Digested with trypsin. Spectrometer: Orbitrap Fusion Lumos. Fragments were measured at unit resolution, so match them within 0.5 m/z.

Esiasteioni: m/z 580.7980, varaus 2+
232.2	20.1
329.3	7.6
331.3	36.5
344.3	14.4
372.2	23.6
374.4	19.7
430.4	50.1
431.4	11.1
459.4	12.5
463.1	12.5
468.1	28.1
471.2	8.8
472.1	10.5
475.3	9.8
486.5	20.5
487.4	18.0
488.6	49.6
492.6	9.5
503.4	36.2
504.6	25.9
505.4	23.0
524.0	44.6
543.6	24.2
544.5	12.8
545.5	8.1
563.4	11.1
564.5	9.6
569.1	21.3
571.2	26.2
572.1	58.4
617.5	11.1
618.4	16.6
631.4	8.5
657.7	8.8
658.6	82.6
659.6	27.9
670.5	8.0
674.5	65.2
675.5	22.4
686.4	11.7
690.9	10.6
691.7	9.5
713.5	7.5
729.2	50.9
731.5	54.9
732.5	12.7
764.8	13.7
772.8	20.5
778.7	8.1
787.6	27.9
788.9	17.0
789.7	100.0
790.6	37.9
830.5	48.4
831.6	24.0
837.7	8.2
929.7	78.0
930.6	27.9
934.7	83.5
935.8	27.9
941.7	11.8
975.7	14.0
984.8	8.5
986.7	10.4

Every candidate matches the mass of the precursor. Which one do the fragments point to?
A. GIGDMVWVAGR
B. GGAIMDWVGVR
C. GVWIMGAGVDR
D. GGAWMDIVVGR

Answer D: GGAWMDIVVGR.

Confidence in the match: 99%
What each peak is: y2 at 232.2, y3 at 331.3, y4 at 430.4, y5 at 543.6, y6 at 658.6, y7 at 789.7, y8 at 975.7, y8++ at 488.6, y9++ at 524.0, b4 at 372.2, b5 at 503.4, b6 at 618.4, b7 at 731.5, b8 at 830.5, b9 at 929.7, b10 at 986.7, b7-H2O at 713.5, a4 at 344.3, precursor-H2O++ at 572.1, y4 M+1 at 431.4, y6 M+1 at 659.6, b7 M+1 at 732.5, y7 M+1 at 790.6, b8 M+1 at 831.6, b9 M+1 at 930.6